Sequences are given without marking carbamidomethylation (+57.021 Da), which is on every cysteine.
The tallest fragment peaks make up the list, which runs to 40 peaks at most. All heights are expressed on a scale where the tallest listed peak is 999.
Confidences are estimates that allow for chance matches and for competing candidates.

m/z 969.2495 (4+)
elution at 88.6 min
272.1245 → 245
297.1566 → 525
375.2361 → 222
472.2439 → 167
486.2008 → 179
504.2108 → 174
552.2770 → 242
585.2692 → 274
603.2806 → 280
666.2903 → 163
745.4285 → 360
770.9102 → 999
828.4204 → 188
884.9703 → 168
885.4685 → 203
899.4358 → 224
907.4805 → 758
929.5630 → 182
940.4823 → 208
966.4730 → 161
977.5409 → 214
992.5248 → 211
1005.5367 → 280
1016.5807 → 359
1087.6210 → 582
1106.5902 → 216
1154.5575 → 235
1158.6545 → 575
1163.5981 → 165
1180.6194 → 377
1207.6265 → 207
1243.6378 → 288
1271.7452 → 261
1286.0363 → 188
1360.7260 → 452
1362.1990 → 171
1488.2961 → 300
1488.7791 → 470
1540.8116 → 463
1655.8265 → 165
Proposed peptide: GVN(deam)VTMPAQPGTPPLSSTQLQIDPSLHEFQLVDLSR (very likely)
Mods: deamidation on N3
Formula: C170H273N45O56S
Monoisotopic mass: 3872.9619 Da
Error: +1.8 ppm
Explained intensity: 64%
Bond coverage: 14 of 35
From protein: Basement membrane-specific heparan sulfate proteoglycan core protein (HSPG2, P98160)
Location: 552-587
Residues whose order the peaks leave open: G1-N3, V4-T5, P7-Q9, P10-T12, P13-S16, S17-Q19, L20-Q21, P24-L26, F29-D33, L34-R36
Fragment ions:
272.1245	b3
297.1566	int(PAQ)
375.2361	y3
472.2439	b5
552.2770	int(PAQPGT)
585.2692	b6-H2O
603.2806	b6
770.9102	y13^2
828.4204	y14^2
884.9703	y15^2
885.4685	y15^2 isotope
899.4358	b9
907.4805	y24^3
940.4823	y16-NH3^2
977.5409	y8
992.5248	y27^3
1005.5367	y17^2
1106.5902	y9
1154.5575	b12
1163.5981	y20^2
1243.6378	y10
1360.7260	y24^2
1488.2961	y27^2
1540.8116	y13
1655.8265	y14

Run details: Source organism: Homo sapiens. Sample conditions: material: lung tissue; clinical group: lung adenocarcinoma tumor; method: nanoLC-MS/MS, Q Exactive Plus, data-dependent, label-free. Digestion was done with trypsin. Fragmentation was carried out by HCD.